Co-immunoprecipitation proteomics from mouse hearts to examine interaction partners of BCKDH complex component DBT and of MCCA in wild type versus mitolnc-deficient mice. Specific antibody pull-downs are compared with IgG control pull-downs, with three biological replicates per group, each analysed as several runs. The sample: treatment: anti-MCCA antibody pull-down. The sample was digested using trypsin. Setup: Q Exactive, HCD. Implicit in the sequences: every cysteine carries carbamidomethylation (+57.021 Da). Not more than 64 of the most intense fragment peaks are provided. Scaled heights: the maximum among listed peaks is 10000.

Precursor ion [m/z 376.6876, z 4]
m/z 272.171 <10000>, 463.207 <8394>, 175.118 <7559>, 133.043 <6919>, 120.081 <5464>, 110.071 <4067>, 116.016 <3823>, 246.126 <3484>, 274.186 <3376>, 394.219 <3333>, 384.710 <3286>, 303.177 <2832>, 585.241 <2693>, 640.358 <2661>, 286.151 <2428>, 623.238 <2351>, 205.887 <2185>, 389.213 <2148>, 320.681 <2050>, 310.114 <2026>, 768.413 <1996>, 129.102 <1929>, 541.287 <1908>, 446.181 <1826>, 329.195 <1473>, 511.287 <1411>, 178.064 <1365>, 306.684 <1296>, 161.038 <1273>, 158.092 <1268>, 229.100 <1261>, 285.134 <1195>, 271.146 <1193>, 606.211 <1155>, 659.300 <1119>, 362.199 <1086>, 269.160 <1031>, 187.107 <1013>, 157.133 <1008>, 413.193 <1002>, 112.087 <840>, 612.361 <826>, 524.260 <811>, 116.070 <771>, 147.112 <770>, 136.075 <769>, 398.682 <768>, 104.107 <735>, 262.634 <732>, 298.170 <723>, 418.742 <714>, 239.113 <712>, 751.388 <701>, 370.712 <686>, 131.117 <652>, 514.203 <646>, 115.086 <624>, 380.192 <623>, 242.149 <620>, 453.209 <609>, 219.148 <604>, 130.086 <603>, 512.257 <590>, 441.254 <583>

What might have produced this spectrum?
KGAHFVQLCCQR
P(correct): 0.99

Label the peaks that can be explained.
110.071 [immonium H], 112.087 [immonium R-NH3], 120.081 [b3-H2O²⁺], 133.043 [immonium C(cam)], 158.092 [y1-NH3], 175.118 [y1], 242.149 [internal QL], 262.634 [b5-NH3²⁺], 271.146 [b5²⁺], 285.134 [internal HF], 286.151 [y2-NH3], 303.177 [y2], 320.681 [b6²⁺], 384.710 [b7²⁺], 394.219 [b4], 413.193 [internal GAHF], 441.254 [b8²⁺], 446.181 [y3-NH3], 463.207 [y3], 512.257 [internal HFVQ], 524.260 [b5-NH3], 541.287 [b5], 606.211 [y4-NH3], 612.361 [a6], 623.238 [y4], 640.358 [b6], 751.388 [b7-NH3], 768.413 [b7]

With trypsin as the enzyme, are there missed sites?
Cleavage was missed after K1, for a total of 1.

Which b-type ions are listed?
b4, b5, b6, b7 and b8.

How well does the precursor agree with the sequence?
By calculation the m/z is 376.6881, which means an error of -1.4 ppm.

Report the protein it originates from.
Methylcrotonoyl-CoA carboxylase beta chain, mitochondrial (Mccc2, Q3ULD5), residues 383 to 394.